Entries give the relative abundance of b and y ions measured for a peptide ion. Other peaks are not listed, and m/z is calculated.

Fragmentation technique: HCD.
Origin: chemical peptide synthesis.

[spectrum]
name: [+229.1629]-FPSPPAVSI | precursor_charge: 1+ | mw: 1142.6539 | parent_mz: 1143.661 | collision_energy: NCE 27
| m/z | intensità | assegnazione |
| --- | --- | --- |
| 377.239 | 380 | b1 |
| 474.291 | 60 | b2 |
| 486.292 | 30 | y5 |
| 561.323 | 480 | b3 |
| 583.345 | 1000 | y6 |
| 658.376 | 20 | b4 |
| 670.377 | 20 | y7 |
| 767.430 | 600 | y8 |
| 826.466 | 170 | b6 |
| 925.534 | 430 | b7 |
| 1012.567 | 130 | b8 |

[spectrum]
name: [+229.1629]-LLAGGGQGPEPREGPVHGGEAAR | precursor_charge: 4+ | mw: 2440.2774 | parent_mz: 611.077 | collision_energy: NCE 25
| m/z | intensità | assegnazione |
| --- | --- | --- |
| 175.119 | 40 | y1 |
| 317.193 | 50 | y3 |
| 343.254 | 40 | b1 |
| 349.172 | 640 | y7 2+ |
| 444.897 | 170 | y13 3+ |
| 446.236 | 20 | y4 |
| 447.233 | 20 | y9 2+ |
| 456.338 | 40 | b2 |
| 475.744 | 230 | y10 2+ |
| 503.257 | 130 | y5 |
| 520.262 | 140 | y15 3+ |
| 527.375 | 70 | b3 |
| 539.269 | 230 | y16 3+ |
| 540.265 | 20 | y11 2+ |
| 560.279 | 760 | y6 |
| 581.956 | 40 | y17 3+ |
| 584.397 | 30 | b4 |
| 628.009 | 720 | b17 3+ |
| 638.977 | 60 | y20 3+ |
| 641.418 | 90 | b5 |
| 647.016 | 200 | b18 3+ |
| 662.656 | 50 | y21 3+ |
| 666.024 | 20 | b19 3+ |
| 666.842 | 110 | y13 2+ |
| 697.338 | 140 | y7 |
| 698.440 | 90 | b6 |
| 700.351 | 70 | y22 3+ |
| 709.038 | 70 | b20 3+ |
| 732.717 | 20 | b21 3+ |
| 746.409 | 250 | b13 2+ |
| 756.396 | 90 | b22 3+ |
| 774.920 | 180 | b14 2+ |
| 779.890 | 310 | y15 2+ |
| 808.400 | 340 | y16 2+ |
| 826.498 | 100 | b7 |
| 872.981 | 1000 | b16 2+ |
| 883.520 | 90 | b8 |
| 957.962 | 40 | y20 2+ |
| 1109.615 | 80 | b10 |

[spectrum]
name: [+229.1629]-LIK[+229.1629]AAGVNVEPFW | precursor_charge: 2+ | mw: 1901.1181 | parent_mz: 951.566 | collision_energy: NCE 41
| m/z | intensità | assegnazione |
| --- | --- | --- |
| 205.097 | 220 | y1 |
| 343.254 | 260 | b1 |
| 352.166 | 340 | y2 |
| 449.218 | 100 | y3 |
| 456.338 | 150 | b2 |
| 506.850 | 370 | b6 2+ |
| 556.384 | 250 | b7 2+ |
| 613.405 | 1000 | b8 2+ |
| 662.939 | 130 | b9 2+ |
| 727.461 | 80 | b10 2+ |
| 775.987 | 10 | b11 2+ |
| 813.596 | 190 | b3 |
| 884.633 | 120 | b4 |
| 955.670 | 100 | b5 |
| 1012.692 | 120 | b6 |
| 1111.760 | 60 | b7 |
| 1225.803 | 130 | b8 |
| 1324.872 | 10 | b9 |
| 1453.914 | 10 | b10 |

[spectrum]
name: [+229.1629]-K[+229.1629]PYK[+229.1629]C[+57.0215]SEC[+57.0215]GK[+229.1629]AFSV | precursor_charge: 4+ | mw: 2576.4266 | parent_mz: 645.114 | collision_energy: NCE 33
| m/z | intensità | assegnazione |
| --- | --- | --- |
| 118.086 | 70 | y1 |
| 205.118 | 240 | y2 |
| 294.218 | 1000 | b1 2+ |
| 342.744 | 20 | b2 2+ |
| 352.187 | 30 | y3 |
| 402.272 | 80 | b4 3+ |
| 424.276 | 50 | b3 2+ |
| 455.616 | 40 | b5 3+ |
| 484.626 | 100 | b6 3+ |
| 527.641 | 310 | b7 3+ |
| 580.984 | 140 | b8 3+ |
| 587.428 | 140 | b1 |
| 599.991 | 50 | b9 3+ |
| 602.905 | 30 | b4 2+ |
| 664.343 | 70 | y13 3+ |
| 719.077 | 140 | b10 3+ |
| 742.756 | 180 | b11 3+ |
| 790.957 | 70 | b7 2+ |
| 791.779 | 130 | b12 3+ |
| 820.790 | 50 | b13 3+ |
| 837.503 | 90 | y6 |
| 865.952 | 60 | y11 2+ |
| 947.484 | 30 | y12 2+ |
| 996.010 | 320 | y13 2+ |
| 997.534 | 250 | y7 |
| 1373.639 | 20 | y10 |

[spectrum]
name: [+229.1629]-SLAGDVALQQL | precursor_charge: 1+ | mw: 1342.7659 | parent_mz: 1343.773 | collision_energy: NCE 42
| m/z | intensità | assegnazione |
| --- | --- | --- |
| 317.202 | 400 | b1 |
| 430.286 | 240 | b2 |
| 501.323 | 150 | b3 |
| 558.345 | 80 | b4 |
| 673.372 | 1000 | b5 |
| 772.440 | 170 | b6 |
| 843.477 | 100 | b7 |
| 956.561 | 10 | b8 |

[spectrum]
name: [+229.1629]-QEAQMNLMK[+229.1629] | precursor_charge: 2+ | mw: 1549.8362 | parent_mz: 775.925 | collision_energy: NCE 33
| m/z | intensità | assegnazione |
| --- | --- | --- |
| 358.229 | 830 | b1 |
| 376.276 | 970 | y1 |
| 487.271 | 1000 | b2 |
| 507.316 | 690 | y2 |
| 558.308 | 590 | b3 |
| 620.400 | 470 | y3 |
| 686.367 | 890 | b4 |
| 734.443 | 620 | y4 |
| 817.408 | 510 | b5 |
| 865.484 | 670 | y5 |
| 931.451 | 710 | b6 |
| 993.542 | 250 | y6 |
| 1044.535 | 730 | b7 |
| 1064.579 | 800 | y7 |
| 1175.575 | 540 | b8 |
| 1193.622 | 870 | y8 |

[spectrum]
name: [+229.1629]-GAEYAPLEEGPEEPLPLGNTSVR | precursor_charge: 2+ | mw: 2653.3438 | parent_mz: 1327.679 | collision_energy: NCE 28
| m/z | intensità | assegnazione |
| --- | --- | --- |
| 175.119 | 120 | y1 |
| 287.192 | 40 | b1 |
| 358.229 | 60 | b2 |
| 361.219 | 30 | y3 |
| 462.267 | 40 | y4 |
| 487.271 | 220 | b3 |
| 633.331 | 90 | y6 |
| 650.335 | 310 | b4 |
| 721.372 | 1000 | b5 |
| 843.468 | 370 | y8 |
| 931.509 | 110 | b7 |
| 967.497 | 40 | y18 2+ |
| 1053.605 | 330 | y10 |
| 1060.551 | 190 | b8 |
| 1182.648 | 150 | y11 |
| 1189.594 | 320 | b9 |
| 1246.615 | 100 | b10 |
| 1408.743 | 90 | y13 |
| 1465.765 | 270 | y14 |
| 1472.711 | 80 | b12 |
| 1594.807 | 80 | y15 |
| 1601.753 | 140 | b13 |
| 1723.850 | 30 | y16 |
| 1811.890 | 60 | b15 |
| 1933.987 | 100 | y18 |

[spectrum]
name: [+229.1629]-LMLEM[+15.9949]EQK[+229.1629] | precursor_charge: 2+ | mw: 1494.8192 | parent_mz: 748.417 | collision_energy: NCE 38
| m/z | intensità | assegnazione |
| --- | --- | --- |
| 343.254 | 280 | b1 |
| 376.276 | 130 | y1 |
| 474.295 | 230 | b2 |
| 504.334 | 100 | y2 |
| 587.379 | 110 | b3 |
| 633.377 | 60 | y3 |
| 716.421 | 1000 | b4 |

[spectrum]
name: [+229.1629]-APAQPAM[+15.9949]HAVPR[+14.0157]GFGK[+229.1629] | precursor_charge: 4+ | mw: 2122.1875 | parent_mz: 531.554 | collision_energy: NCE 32
| m/z | intensità | assegnazione |
| --- | --- | --- |
| 301.207 | 250 | b1 |
| 376.276 | 10 | y1 |
| 398.260 | 10 | b2 |
| 404.579 | 290 | y9 3+ |
| 433.297 | 40 | y2 |
| 452.782 | 140 | y6 2+ |
| 453.590 | 160 | y10 3+ |
| 469.297 | 550 | b3 |
| 477.269 | 40 | y11 3+ |
| 496.277 | 20 | b12 3+ |
| 502.316 | 290 | y7 2+ |
| 509.620 | 700 | y12 3+ |
| 537.835 | 820 | y8 2+ |
| 560.792 | 50 | b9 2+ |
| 597.356 | 1000 | b4 |
| 606.364 | 750 | y9 2+ |
| 608.336 | 60 | y15 3+ |
| 610.326 | 30 | b10 2+ |
| 637.387 | 40 | y4 |
| 679.882 | 280 | y10 2+ |
| 715.400 | 80 | y11 2+ |
| 763.927 | 220 | y12 2+ |
| 765.446 | 90 | b6 |
| 912.481 | 30 | b7 |

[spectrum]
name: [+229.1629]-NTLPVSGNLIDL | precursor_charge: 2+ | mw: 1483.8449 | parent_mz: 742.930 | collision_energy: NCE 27
| m/z | intensità | assegnazione |
| --- | --- | --- |
| 247.129 | 96 | y2 |
| 360.213 | 96 | y3 |
| 445.261 | 58 | b2 |
| 473.297 | 19 | y4 |
| 558.345 | 1000 | b3 |
| 655.398 | 19 | b4 |
| 731.393 | 19 | y7 |
| 754.466 | 596 | b5 |
| 841.498 | 135 | b6 |
| 898.520 | 115 | b7 |
| 927.515 | 135 | y9 |
| 1012.562 | 500 | b8 |
| 1125.646 | 365 | b9 |
| 1238.731 | 19 | b10 |